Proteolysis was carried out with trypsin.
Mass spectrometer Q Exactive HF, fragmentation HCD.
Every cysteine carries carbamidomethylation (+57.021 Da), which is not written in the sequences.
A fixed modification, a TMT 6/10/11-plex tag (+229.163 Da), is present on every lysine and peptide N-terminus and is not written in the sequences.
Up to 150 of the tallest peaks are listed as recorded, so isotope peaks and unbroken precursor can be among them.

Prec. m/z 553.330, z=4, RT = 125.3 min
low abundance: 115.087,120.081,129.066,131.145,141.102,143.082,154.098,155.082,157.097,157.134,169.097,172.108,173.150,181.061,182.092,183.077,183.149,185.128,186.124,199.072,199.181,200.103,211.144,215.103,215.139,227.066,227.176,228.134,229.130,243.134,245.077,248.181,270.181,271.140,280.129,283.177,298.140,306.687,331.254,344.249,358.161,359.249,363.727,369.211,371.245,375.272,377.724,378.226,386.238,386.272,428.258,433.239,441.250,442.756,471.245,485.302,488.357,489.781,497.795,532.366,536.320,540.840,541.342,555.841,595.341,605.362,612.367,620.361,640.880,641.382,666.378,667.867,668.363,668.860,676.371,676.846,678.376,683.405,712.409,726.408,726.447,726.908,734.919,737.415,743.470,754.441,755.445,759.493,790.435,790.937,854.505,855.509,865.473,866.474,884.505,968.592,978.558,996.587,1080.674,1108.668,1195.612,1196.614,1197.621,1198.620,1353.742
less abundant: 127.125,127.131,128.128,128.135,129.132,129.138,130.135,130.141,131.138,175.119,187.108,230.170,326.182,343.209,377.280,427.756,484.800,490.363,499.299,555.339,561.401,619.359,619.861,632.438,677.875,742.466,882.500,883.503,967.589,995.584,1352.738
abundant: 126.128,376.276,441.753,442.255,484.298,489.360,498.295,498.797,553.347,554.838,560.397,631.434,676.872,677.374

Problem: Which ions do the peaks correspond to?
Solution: 676.87 = b10(2+) | 677.37 = b10(2+) iso1 | 441.75 = b6(2+) | 498.30 = b7(2+) | 376.28 = y1 | 489.36 = y2 | 126.13 = reporter ion | 560.40 = y3 | 631.43 = y4 | 498.80 = b7(2+) iso1 | 442.26 = b6(2+) iso1 | 882.50 = b6 | 619.36 = b9(2+) | 677.88 = b10(2+) iso2 | 230.17 = cleaved tag | 619.86 = b9(2+) iso1 | 127.13 = reporter ion | 129.13 = reporter ion | 130.14 = reporter ion | 128.14 = reporter ion | 129.14 = reporter ion | 131.14 = reporter ion | 995.58 = b7 | 127.13 = reporter ion | 187.11 = DV-CO internal | 128.13 = reporter ion | 490.36 = y2 iso1 | 967.59 = a7 | 377.28 = y1 iso1 | 130.14 = reporter ion | 632.44 = y4 iso1 | 1352.74 = b10 | 742.47 = y5-NH3 | 561.40 = y3 iso1 | 883.50 = b6 iso1 | 499.30 = b7(2+) iso2 | 996.59 = b7 iso1 | 358.16 = LED internal | 377.72 = b5(2+) | 227.07 = ED-H2O internal | 754.44 = b5 | 726.41 = b11(2+) | 245.08 = ED internal | 759.49 = y5 | 667.87 = b10-H2O(2+) | 1353.74 = b10 iso1 | 865.47 = b6-NH3 | 854.51 = a6 | 668.36 = b10-H2O(2+) iso1 | 386.27 = b1 | 243.13 = LE internal | 200.10 = AQ internal | 442.76 = b6(2+) iso2 | 199.18 = LL-CO internal | 666.38 = b4-NH3 | 968.59 = a7 iso1 | 157.13 = AL-CO internal | 790.44 = b12(2+) | 306.69 = b3(2+) | 228.13 = VQ internal | 131.15 = reporter ion | 227.18 = LL internal | 678.38 = b10(2+) iso3 | 620.36 = b9(2+) iso2 | 737.42 = b5-NH3 | 115.09 = AA-CO internal | 612.37 = b3 | 726.91 = b11(2+) iso1 | 215.10 = DV internal | 1108.67 = b8 | 172.11 = AQ-CO internal | 668.86 = b10-H2O(2+) iso2 | 743.47 = y5-NH3 iso1 | 726.45 = a5 | 369.21 = b5-NH3(2+) | 271.14 = AAQ internal | 215.14 = LE-CO internal | 359.25 = y1-NH3 | 489.78 = b7-NH3(2+) | 978.56 = b7-NH3 | 683.41 = b4 | 790.94 = b12(2+) iso1 | 755.45 = b5 iso1 | 866.47 = b6-NH3 iso1 | 433.24 = b6-NH3(2+) | 1080.67 = a8 | 378.23 = b5(2+) iso1 | 185.13 = AL internal | 595.34 = b3-NH3 | 855.51 = a6 iso1 | 280.13 = PEA-H2O internal | 143.08 = AA internal | 298.14 = PEA internal | 884.51 = b6 iso2 | 471.25 = LLED internal

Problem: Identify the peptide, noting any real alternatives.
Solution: RPEAAQLLEDVQAALK (0.99)

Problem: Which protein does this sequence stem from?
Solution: Cysteine--tRNA ligase, cytoplasmic (CARS1, P49589), residues 119 to 134.

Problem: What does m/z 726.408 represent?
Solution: m/z 726.408 represents b11(2+), namely the first 11 residues (RPEAAQLLEDV), charge 2+.

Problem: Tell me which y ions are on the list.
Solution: y1, y2, y3, y4 and y5.